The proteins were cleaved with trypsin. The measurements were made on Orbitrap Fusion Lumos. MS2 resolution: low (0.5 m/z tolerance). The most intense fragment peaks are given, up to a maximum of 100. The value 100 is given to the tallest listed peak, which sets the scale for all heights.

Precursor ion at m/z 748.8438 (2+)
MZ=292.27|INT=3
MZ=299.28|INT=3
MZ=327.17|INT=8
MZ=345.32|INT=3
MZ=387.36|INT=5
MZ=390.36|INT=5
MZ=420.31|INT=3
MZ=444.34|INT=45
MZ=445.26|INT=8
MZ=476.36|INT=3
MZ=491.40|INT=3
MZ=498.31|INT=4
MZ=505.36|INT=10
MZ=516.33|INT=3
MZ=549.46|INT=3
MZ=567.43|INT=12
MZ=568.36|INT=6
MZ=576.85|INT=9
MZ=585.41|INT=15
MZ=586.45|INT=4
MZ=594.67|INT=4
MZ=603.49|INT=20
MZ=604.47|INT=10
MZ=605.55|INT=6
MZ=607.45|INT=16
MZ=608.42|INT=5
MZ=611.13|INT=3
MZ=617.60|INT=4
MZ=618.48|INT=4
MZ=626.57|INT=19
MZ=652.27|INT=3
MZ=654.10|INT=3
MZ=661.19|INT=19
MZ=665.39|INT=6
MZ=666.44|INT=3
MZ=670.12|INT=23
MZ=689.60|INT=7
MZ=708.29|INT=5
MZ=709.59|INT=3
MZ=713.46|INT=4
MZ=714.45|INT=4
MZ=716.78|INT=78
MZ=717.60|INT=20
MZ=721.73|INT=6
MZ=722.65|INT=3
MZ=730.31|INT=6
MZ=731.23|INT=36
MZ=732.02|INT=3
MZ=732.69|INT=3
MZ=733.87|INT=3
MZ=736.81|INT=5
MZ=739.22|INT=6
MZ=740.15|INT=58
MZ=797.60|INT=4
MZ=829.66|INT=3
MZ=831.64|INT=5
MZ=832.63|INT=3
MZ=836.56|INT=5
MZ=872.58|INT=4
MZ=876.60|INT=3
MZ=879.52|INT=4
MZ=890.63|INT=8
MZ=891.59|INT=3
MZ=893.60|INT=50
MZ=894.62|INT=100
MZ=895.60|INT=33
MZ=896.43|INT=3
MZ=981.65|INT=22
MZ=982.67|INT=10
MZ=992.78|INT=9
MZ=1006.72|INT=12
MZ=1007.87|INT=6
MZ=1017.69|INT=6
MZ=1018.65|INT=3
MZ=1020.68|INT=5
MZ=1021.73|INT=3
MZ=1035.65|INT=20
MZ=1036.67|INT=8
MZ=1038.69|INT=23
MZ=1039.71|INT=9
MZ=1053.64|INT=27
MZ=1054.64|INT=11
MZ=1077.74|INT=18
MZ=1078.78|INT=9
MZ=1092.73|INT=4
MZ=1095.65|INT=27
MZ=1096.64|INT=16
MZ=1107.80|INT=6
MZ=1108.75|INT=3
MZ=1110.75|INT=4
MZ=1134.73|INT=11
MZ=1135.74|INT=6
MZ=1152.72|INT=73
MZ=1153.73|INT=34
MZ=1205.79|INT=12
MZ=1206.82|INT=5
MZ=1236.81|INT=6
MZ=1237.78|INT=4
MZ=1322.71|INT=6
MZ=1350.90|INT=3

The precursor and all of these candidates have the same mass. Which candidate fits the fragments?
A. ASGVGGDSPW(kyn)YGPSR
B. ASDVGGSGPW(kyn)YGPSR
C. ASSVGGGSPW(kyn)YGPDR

C.

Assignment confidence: 0.90
Annotated peaks:
345.32,b4
387.36,y3
444.34,y4
445.26,y4 isotope
491.40,y8++
516.33,b7
576.85,y11++
585.41,b8-H2O
586.45,b8-H2O isotope
603.49,b8
604.47,b8 isotope
607.45,y5
608.42,y5 isotope
626.57,y12++
661.19,y13-H2O++
670.12,y13++
740.15,precursor-H2O++
797.60,y6
872.58,b10-H2O
876.60,y7-H2O
890.63,b10
891.59,b10 isotope
894.62,y7
895.60,y7 isotope
981.65,y8
982.67,y8 isotope
1020.68,y9-H2O
1021.73,y9-H2O isotope
1035.65,b11-H2O
1036.67,b11-H2O isotope
1038.69,y9
1039.71,y9 isotope
1053.64,b11
1054.64,b11 isotope
1077.74,y10-H2O
1078.78,y10-H2O isotope
1092.73,b12-H2O
1095.65,y10
1096.64,y10 isotope
1110.75,b12
1134.73,y11-H2O
1152.72,y11
1153.73,y11 isotope
1322.71,b14